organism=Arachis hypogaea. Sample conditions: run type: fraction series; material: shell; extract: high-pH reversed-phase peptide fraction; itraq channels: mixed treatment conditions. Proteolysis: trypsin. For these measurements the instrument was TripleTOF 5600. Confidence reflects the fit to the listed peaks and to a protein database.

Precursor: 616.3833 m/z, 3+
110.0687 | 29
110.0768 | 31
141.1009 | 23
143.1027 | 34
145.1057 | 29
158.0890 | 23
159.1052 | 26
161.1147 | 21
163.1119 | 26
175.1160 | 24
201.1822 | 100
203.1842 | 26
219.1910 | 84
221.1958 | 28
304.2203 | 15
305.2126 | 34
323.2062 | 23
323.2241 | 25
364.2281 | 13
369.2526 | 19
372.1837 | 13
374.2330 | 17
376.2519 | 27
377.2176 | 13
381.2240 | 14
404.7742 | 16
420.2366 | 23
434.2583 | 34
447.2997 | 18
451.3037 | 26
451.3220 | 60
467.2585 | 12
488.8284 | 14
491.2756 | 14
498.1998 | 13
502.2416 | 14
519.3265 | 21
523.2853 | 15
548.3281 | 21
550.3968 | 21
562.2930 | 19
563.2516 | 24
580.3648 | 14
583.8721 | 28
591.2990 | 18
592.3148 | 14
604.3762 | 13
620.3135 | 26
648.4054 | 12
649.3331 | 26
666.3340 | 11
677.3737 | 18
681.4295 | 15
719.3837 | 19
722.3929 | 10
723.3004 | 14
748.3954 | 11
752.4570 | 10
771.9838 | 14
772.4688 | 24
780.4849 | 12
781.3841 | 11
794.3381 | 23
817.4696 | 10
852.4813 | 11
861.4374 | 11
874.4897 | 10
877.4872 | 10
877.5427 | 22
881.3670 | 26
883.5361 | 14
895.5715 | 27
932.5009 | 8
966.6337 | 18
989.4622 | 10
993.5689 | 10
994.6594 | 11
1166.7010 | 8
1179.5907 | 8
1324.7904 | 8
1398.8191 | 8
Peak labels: [(451.3220, "y1 +K[iTRAQ8plex]"), (550.3968, "y2 +V"), (681.4295, "y3 +M"), (752.4570, "y4 +A"), (404.7742, "b2(2+) +[iTRAQ8plex]-K[iTRAQ8plex]A"), (895.5715, "b3 +S"), (994.6594, "b4 +V"), (583.8721, "b6(2+) +TA"), (488.8284, "b4-18(2+)"), (305.2126, "cleaved tag")]
Assignment: [iTRAQ8plex]-K[iTRAQ8plex]ASVTAMVK[iTRAQ8plex], fairly confident
Mods: an iTRAQ 8-plex tag on the N-terminus, an iTRAQ 8-plex tag on K1 and an iTRAQ 8-plex tag on K9; Elemental formula: C61[13C]21H147N20[15N]3O21S; Monoisotopic mass: 1846.1478 Da; Bond coverage: 7 of 8; Observed mass: 1846.128 Da